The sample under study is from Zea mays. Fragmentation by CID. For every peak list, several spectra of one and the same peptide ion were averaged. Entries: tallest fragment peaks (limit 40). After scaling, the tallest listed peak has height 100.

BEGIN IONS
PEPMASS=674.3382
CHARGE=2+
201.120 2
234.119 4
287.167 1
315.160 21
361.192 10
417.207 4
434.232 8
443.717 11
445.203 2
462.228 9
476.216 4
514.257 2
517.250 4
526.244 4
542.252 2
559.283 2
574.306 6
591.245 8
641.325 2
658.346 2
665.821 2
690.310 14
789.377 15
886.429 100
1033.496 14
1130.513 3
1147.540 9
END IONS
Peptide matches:
  SLNFPVVDDWR: 0.99
Formula: C62H90N16O18
Calculated monoisotopic mass: 1346.6619 Da
Intensity explained: 94%
Bonds covered: 8 of 10
Stretches of unproven order: S1-L2, W10-R11
What each peak is:
| m/z | ion |
|---|---|
| 361.192 | y(2) |
| 476.216 | y(3) |
| 591.245 | y(4) |
| 690.310 | y(5) |
| 789.377 | y(6) |
| 886.429 | y(7) |
| 443.717 | y(7) 2+ |
| 1033.496 | y(8) |
| 517.250 | y(8) 2+ |
| 1147.540 | y(9) |
| 201.120 | b(2) |
| 315.160 | b(3) |
| 462.228 | b(4) |
| 559.283 | b(5) |
| 658.346 | b(6) |
| 1130.513 | y(9)-NH3 |
| 445.203 | b(4)-NH3 |
| 542.252 | b(5)-NH3 |
| 641.325 | b(6)-NH3 |
| 287.167 | a(3) |
| 434.232 | a(4) |
| 665.821 | precursor-NH3 2+ |
| 526.244 | internal PVVDD |